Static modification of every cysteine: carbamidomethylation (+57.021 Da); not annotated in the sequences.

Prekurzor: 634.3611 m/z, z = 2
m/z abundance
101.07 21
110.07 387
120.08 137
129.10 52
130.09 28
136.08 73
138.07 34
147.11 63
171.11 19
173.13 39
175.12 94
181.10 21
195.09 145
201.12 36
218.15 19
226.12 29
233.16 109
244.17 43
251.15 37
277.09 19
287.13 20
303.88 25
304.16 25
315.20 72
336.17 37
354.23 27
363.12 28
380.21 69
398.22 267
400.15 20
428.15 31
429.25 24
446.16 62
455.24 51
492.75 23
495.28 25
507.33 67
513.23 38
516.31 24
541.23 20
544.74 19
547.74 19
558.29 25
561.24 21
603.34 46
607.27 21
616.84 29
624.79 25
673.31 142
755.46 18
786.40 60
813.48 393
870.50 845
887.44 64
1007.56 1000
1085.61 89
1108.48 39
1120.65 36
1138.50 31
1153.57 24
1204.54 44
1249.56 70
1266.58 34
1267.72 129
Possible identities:
1. FLHGPLSLVER	firm
Modifications: none | Chemical formula: C59H94N16O15 | Calculated mass: 1266.7085 Da | Explained intensity: 70% | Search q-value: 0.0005 | Precursor neutral mass: 1266.708 Da | Residues the ladder does not order: P5-L6, L8-V9
Peaks accounted for: {"y1": 175.12, "y2": 304.16, "y4": 516.31, "y5": 603.34, "y7": 813.48, "y8": 870.50, "y9": 1007.56, "y10": 1120.65, "b3": 398.22, "b4": 455.24, "y2-NH3": 287.13, "y9-H2O++": 495.28, "b3-H2O": 380.21, "a2": 233.16, "parent": 1267.72, "int LS-CO": 173.13, "int HG": 195.09, "int LS": 201.12, "int LH": 251.15, "imm(H)": 110.07, "imm(F)": 120.08}

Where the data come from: Organism: Candidatus Nitrosocaldus cavascurensis. Sample details: material: cell membrane fraction; medium: freshwater medium with 1 mM ammonium chloride and 1 mM pyruvate; setting: bioreactor batch culture at 68 °C, pH 7.0; extract: n-dodecyl-beta-D-maltoside solubilized membrane proteins, blue-native PAGE gel bands. Digestion protease: trypsin. For these measurements the instrument was Q Exactive HF. These are deconvoluted peaks, so an ion of higher charge, the precursor included, can appear at its 1+ m/z.